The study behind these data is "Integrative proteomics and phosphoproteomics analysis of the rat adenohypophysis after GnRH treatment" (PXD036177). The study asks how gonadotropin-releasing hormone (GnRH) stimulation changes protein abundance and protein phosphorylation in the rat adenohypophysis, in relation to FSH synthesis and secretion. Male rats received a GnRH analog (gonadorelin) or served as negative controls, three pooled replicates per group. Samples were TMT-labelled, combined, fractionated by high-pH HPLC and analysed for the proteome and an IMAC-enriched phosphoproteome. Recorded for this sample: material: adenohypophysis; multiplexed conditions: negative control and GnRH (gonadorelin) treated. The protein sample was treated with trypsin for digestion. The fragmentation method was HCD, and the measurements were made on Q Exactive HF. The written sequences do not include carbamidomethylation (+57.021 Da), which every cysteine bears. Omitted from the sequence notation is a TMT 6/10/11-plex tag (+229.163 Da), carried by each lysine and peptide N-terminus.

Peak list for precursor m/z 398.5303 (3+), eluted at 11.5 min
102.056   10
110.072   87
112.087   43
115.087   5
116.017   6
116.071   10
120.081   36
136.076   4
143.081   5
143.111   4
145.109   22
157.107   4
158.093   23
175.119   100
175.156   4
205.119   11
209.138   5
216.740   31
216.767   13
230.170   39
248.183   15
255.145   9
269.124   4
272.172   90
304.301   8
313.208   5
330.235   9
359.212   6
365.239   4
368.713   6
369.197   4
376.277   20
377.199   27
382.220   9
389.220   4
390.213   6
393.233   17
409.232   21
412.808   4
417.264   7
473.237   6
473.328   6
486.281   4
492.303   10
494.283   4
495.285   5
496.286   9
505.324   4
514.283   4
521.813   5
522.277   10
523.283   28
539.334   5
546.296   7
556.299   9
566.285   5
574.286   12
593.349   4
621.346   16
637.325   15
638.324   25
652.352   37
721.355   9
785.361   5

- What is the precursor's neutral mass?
  First m/z − 1.00728, then × 3: 1192.569 Da.

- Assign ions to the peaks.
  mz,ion
175.12,y1 +R
272.17,y2 +P
409.23,y3 +H
205.12,y3^2
556.30,y4 +F
157.11,y1-18
158.09,y1-17
255.15,y2-17
473.24,b2-64
574.29,b3-64
721.36,b4-64
377.20,prec-64^3
110.07,imm(H)
112.09,imm(R-17)
120.08,imm(F)
230.17,whole tag

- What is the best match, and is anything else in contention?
  * M[Oxidation]CTFHPR (confidence 99%)

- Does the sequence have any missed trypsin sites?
  No site was missed.